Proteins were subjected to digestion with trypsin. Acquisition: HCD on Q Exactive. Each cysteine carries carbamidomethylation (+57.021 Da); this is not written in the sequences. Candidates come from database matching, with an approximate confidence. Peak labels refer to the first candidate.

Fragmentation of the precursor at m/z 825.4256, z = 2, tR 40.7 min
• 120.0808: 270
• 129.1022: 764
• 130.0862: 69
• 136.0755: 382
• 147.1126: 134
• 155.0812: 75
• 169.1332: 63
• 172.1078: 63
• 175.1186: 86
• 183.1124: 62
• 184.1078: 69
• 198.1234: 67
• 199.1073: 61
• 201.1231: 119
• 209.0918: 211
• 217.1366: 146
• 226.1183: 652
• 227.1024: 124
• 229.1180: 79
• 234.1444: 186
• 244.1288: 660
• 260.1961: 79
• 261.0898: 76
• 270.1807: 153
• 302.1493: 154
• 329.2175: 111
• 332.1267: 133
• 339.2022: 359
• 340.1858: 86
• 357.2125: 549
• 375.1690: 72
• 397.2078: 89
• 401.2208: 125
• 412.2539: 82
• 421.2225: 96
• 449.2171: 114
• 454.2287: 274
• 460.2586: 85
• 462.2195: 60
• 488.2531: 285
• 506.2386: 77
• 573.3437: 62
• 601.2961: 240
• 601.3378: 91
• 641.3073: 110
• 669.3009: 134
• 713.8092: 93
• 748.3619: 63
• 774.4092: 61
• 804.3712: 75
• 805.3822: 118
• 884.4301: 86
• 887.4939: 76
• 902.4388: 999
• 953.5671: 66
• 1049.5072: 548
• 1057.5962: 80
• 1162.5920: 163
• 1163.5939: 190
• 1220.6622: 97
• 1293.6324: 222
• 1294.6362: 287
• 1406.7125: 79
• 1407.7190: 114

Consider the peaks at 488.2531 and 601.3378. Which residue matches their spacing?
The separation is 113.0847, consistent with leucine or isoleucine (L/I) at residue mass 113.0841.

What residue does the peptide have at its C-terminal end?
It is lysine (K).

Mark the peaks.
147.1126 y(1) | 234.1444 y(2) | 397.2078 y(3) | 454.2287 y(4) | 601.2961 y(5) | 748.3619 y(6) | 805.3822 y(7) | 902.4388 y(8) | 1049.5072 y(9) | 1162.5920 y(10) | 1293.6324 y(11) | 1406.7125 y(12) | 244.1288 b(2) | 357.2125 b(3) | 488.2531 b(4) | 601.3378 b(5) | 129.1022 y(1)-18 | 130.0862 y(1)-17 | 884.4301 y(8)-18 | 226.1183 b(2)-18 | 227.1024 b(2)-17 | 339.2022 b(3)-18 | 340.1858 b(3)-17 | 329.2175 a(3) | 460.2586 a(4) | 573.3437 a(5) | 155.0812 internal PG | 302.1493 internal FPG | 449.2171 internal FPGF | 506.2386 internal PGFFG | 669.3009 internal PGFFGY | 120.0808 imm(F) | 136.0755 imm(Y) | 1163.5939 y(10) M+1 | 1294.6362 y(11) M+1 | 1407.7190 y(12) M+1

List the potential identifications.
DKIMIFPGFFGYSK
Confidence: 99%
Alternative assignments: -

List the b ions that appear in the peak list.
b2, b3, b4 and b5.

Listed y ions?
y1, y2, y3, y4, y5, y6, y7, y8, y9, y10, y11 and y12.

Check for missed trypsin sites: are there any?
1 missed: after K2.

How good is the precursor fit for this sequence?
Theoretical m/z = 825.4234, thus error = +2.6 ppm.